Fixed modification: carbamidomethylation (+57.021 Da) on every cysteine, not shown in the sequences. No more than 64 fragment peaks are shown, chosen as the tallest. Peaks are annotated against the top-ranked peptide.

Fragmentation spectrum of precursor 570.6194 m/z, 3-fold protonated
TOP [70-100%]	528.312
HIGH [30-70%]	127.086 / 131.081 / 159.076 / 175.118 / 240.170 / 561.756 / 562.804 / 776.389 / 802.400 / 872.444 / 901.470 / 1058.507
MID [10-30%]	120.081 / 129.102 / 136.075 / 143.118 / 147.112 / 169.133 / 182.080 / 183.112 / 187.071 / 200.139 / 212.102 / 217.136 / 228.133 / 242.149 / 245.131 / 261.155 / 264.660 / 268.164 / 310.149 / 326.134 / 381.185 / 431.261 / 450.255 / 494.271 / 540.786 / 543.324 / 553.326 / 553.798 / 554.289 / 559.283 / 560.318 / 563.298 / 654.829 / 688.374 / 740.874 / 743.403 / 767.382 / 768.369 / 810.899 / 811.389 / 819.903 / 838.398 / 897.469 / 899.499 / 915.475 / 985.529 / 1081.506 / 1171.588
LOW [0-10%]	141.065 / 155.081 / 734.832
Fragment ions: 528.312 -> y6, 872.444 -> y9, 159.076 -> b2, 776.389 -> y16++, 131.081 -> y3++, 1058.507 -> y11, 129.102 -> y1-H2O, 819.903 -> y17++, 261.155 -> y3, 743.403 -> y8, 654.829 -> y13++, 268.164 -> internal PGL, 811.389 -> y17-NH3++, 264.660 -> y6++, 767.382 -> y16-H2O++, 838.398 -> b9, 147.112 -> y1, 212.102 -> b3-H2O, 381.185 -> internal ATAH, 228.133 -> internal GLG, 1171.588 -> y12, 740.874 -> y15++, 431.261 -> y5, 810.899 -> y17-H2O++, 310.149 -> internal TAH, 141.065 -> b2-H2O
First choice: ASATAHIGET(fo)NTPGLGGK, highly likely
Chemical formula: C71H116N22O27 | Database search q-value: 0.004

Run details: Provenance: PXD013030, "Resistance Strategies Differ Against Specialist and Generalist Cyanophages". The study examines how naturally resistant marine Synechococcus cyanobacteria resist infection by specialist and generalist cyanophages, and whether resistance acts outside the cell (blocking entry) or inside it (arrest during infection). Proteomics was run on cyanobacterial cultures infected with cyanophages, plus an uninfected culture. Sample details: organism: Synechococcus; treatment: cyanophage infection. The protease used was trypsin. Fragmentation: HCD; instrument: Q Exactive.